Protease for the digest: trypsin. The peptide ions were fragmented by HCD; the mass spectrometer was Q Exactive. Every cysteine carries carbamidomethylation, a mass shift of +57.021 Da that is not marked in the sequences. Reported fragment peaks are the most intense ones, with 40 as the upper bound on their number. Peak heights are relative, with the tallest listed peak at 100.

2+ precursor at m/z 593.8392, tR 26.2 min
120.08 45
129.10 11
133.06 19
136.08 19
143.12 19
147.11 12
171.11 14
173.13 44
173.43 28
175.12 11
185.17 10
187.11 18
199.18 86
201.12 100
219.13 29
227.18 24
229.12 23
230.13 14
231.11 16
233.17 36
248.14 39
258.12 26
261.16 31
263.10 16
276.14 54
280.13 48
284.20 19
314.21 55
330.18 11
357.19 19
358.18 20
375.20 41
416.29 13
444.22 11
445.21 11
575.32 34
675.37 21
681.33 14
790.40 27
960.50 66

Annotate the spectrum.
- y1-H2O, 129.10
- y1, 147.11
- a2, 199.18
- b2, 227.18
- b3, 284.20
- y4, 416.29
- y7, 675.37
- y8, 790.40
- y10, 960.50

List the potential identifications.
LIGIDGSDGIVK
Estimated probability: 99%

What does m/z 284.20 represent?
m/z 284.20 represents b3, namely the first 3 residues (LIG), charge 1+.

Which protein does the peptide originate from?
Putative transcription elongation factor SPT5 homolog 1 (At4g08350, Q9STN3), residues 1009 to 1020.